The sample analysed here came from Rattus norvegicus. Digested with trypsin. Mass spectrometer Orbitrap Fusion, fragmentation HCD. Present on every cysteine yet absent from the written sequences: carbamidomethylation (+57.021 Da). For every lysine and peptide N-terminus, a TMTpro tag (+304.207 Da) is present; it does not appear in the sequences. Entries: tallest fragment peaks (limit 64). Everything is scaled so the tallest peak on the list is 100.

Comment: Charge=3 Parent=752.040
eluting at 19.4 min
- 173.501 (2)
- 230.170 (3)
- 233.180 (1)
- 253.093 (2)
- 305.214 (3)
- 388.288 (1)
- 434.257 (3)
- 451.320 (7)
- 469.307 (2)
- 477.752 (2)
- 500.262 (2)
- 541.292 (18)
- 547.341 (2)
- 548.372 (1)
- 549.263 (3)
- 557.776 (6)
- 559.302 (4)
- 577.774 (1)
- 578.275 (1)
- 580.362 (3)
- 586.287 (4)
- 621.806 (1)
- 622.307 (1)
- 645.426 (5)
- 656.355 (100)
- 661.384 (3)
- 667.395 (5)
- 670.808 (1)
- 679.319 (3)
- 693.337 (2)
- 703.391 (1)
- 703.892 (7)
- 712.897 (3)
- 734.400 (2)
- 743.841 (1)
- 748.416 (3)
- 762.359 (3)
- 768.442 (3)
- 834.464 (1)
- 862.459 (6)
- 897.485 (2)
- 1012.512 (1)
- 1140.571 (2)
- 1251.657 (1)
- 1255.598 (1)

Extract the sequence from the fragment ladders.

Neutral precursor mass: 2253.098 Da, from m/z 752.040 at charge 3+.

y-ion series, C-terminus onward, starting at 19.018 (water plus a proton):
y1 451.320: +432.302 = K(+304.21)
y2 580.362: +129.042 = E
y3 667.395: +87.033 = S
y4 768.442: +101.047 = T
y5 897.485: +129.043 = E
y6 1012.512: +115.027 = D
y? 1140.571: +128.059 = a gap, perhaps Q, or A + G
y? 1255.598: +115.027 = D
Spacing between the final y ion and MH+: 998.51 = residues left unassigned

From a start of one proton (1.007), the b ions read from the N-terminal end:
b1 434.257: +433.250 = E with the terminal +304.21
b2 547.341: +113.084 = L/I
b3 661.384: +114.043 = N
b4 748.416: +87.032 = S
b5 862.459: +114.043 = N

Joining the ladders at b 862.459 and y 1255.598: 137.06 = H

Sequence with mass gaps: ELNSNHD[128.059]DETSEK. L = Leu or Ile.

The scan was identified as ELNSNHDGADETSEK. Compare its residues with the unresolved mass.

Gap 128.059 -> GA (128.059)
The whole peptide comes to 2253.101 Da, against 2253.098 measured.

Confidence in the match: almost certain
Fragment ions: 451.320: y1; 580.362: y2; 667.395: y3; 768.442: y4; 897.485: y5; 1012.512: y6; 1140.571: y8; 1255.598: y9; 434.257: b1; 547.341: b2; 661.384: b3; 748.416: b4; 862.459: b5; 500.262: b6(2+); 557.776: b7(2+); 586.287: b8(2+); 621.806: b9(2+); 679.319: b10(2+); 743.841: b11(2+); 549.263: b7-17(2+); 577.774: b8-17(2+); 670.808: b10-17(2+); 834.464: a5; 305.214: cleaved tag; 578.275: b8-17(2+) iso1; 622.307: b9(2+) iso1